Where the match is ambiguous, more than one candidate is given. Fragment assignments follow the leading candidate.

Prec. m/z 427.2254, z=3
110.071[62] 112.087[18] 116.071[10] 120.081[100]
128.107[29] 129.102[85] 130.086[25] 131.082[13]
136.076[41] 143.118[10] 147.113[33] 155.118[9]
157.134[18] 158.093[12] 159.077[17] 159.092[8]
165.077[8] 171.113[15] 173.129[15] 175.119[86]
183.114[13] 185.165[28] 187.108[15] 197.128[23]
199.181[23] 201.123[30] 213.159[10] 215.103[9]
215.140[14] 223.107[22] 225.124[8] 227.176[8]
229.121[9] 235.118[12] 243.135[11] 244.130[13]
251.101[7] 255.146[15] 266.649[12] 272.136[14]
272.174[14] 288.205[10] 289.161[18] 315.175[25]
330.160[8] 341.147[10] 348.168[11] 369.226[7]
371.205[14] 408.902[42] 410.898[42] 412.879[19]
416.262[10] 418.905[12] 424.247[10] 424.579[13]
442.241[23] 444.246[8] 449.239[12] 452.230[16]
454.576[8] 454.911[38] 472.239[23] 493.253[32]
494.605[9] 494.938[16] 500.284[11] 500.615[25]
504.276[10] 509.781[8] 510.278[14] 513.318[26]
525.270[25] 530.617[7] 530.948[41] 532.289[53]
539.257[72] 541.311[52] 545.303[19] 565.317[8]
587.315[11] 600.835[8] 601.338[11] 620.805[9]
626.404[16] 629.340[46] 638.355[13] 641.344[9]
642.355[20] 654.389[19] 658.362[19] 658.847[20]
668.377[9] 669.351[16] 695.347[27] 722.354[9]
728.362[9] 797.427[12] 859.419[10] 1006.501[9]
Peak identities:
mz,ion
175.119,y1 +R
289.161,y2 +N
452.230,y3 +Y
539.257,y4 +S
695.347,y6 +GV
244.130,b2 +KD
472.239,b4 +DI
642.355,b6 +LG
371.205,b7^2+ +V
158.093,y1-NH3
272.136,y2-NH3
341.147,b3-H2O
444.246,a4
112.087,imm(R-NH3)
136.076,imm(Y)
Top candidate: KDDILGVSYNR [0.99]
Mass error: -1.9 ppm | Intensity explained: 19% | Cleavages seen: 8 of 10 | Source protein: Fermitin family homolog 1 (FERMT1, Q9BQL6) | Location: 579-589 | Taxon: Homo sapiens

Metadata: Origin (species): Homo sapiens. The sample: material: integrin adhesion complexes from keratinocytes; time: 72 h culture; extract: DTBP-crosslinked integrin adhesion complex isolation, in-gel trypsin digestion. Protein cleavage by trypsin. The instrument used was Q Exactive HF.